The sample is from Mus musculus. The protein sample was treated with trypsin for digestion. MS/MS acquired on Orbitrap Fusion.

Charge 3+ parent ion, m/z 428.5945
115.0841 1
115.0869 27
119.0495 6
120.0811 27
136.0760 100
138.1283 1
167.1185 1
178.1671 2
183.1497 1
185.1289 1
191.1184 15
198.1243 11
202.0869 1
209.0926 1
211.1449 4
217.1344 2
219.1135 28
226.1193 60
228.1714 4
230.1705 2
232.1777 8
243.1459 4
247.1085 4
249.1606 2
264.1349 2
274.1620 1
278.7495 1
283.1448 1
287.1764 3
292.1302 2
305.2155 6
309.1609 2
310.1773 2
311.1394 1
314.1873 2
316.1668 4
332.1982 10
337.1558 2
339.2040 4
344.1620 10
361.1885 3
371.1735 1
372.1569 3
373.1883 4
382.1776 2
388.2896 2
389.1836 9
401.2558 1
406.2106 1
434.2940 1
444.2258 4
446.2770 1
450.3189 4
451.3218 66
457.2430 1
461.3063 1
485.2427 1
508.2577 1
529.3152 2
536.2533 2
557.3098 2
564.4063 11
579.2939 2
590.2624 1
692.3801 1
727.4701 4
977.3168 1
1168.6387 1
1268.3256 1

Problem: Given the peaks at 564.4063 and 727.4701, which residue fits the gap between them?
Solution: Subtraction gives 163.0638, which matches the residue mass of tyrosine (Y) (163.0633).

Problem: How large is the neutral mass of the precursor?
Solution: From (m/z − 1.00728) × 3 we get 1282.762 Da.

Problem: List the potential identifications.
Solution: FALPQYLK(+304.21)
Reliability: 98%

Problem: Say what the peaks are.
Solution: 136.0760 (imm. Y), 451.3218 (y1), 226.1193 (internal PQ), 219.1135 (b2), 120.0811 (imm. F), 191.1184 (a2), 564.4063 (y2), 198.1243 (internal PQ-28), 332.1982 (b3), 389.1836 (internal PQY), 305.2155 (whole tag), 727.4701 (y3), 339.2040 (internal LPQ), 211.1449 (internal LP), 292.1302 (internal QY), 529.3152 (a5), 314.1873 (b3-18), 557.3098 (b5), 264.1349 (internal QY-28), 183.1497 (internal LP-28), 434.2940 (y1-17), 185.1289 (internal AL)

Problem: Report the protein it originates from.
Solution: Alpha-S2-casein (CSN1S2, P02663, Bos taurus), residues 189 to 196.

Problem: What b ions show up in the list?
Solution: b2, b3 and b5.

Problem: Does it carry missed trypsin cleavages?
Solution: None were missed.